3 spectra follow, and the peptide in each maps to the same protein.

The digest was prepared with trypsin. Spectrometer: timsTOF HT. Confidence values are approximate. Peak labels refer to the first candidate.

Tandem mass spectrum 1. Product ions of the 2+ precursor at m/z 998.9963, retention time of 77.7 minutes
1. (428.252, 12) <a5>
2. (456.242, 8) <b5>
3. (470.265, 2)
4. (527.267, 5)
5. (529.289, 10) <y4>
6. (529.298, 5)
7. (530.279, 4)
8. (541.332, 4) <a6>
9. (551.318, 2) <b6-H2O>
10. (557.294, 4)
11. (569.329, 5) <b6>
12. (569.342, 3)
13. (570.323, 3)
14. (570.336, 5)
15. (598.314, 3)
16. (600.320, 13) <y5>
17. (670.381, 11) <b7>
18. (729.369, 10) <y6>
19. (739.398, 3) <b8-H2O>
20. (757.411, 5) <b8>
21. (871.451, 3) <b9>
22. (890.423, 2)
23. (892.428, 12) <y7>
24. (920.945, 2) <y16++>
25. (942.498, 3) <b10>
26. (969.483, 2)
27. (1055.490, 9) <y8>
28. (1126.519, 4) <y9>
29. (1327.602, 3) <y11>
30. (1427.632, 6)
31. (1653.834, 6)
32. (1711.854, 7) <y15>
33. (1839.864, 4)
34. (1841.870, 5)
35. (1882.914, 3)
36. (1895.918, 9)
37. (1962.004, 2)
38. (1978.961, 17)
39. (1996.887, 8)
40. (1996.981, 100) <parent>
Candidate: GVEGIITSNAYYEAPWAR
Probability: 0.99

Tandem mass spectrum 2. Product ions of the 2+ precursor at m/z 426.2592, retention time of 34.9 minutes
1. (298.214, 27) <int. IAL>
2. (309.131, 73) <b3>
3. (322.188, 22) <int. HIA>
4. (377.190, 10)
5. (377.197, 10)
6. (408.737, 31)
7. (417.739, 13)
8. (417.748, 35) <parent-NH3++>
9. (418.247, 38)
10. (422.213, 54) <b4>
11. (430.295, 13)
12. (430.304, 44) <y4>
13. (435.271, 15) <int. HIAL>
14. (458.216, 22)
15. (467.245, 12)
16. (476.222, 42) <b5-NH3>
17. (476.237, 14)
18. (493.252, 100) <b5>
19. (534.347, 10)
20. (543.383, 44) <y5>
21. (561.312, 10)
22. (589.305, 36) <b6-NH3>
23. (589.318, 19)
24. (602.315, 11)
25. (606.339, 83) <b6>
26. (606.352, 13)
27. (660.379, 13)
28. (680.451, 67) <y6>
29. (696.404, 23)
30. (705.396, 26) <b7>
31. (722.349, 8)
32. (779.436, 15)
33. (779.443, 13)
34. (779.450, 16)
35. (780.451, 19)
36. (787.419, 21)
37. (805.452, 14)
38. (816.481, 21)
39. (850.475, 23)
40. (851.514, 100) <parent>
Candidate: GNHIALVK
Probability: 0.99

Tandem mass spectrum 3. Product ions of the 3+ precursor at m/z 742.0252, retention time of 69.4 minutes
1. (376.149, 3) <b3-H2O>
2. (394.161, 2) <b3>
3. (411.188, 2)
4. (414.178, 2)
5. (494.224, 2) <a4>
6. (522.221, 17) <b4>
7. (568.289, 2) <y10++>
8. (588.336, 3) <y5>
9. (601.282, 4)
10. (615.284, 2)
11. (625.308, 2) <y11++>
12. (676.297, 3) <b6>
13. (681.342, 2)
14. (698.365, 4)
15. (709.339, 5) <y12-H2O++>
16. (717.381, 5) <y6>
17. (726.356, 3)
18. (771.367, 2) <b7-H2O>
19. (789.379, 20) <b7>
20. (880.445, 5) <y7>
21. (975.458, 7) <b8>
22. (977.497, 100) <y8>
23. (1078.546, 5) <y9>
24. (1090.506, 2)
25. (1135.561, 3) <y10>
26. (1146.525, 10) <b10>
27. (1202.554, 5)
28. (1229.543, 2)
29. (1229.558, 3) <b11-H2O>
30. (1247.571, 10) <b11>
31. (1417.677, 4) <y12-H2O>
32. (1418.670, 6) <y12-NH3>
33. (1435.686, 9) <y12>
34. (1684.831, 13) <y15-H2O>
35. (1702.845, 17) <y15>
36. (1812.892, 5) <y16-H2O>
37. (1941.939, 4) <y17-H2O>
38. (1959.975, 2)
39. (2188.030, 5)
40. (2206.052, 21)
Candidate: YTEQPGIWNGTPYEVVQDK
Probability: 0.99

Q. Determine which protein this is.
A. Virion protein (A0A6M4B745, Pseudomonas phage).

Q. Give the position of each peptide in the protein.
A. GVEGIITSNAYYEAPWAR (90-107), YTEQPGIWNGTPYEVVQDK (136-154), GNHIALVK (157-164).

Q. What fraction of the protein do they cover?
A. They cover 9% of the protein, 45 of its 477 residues.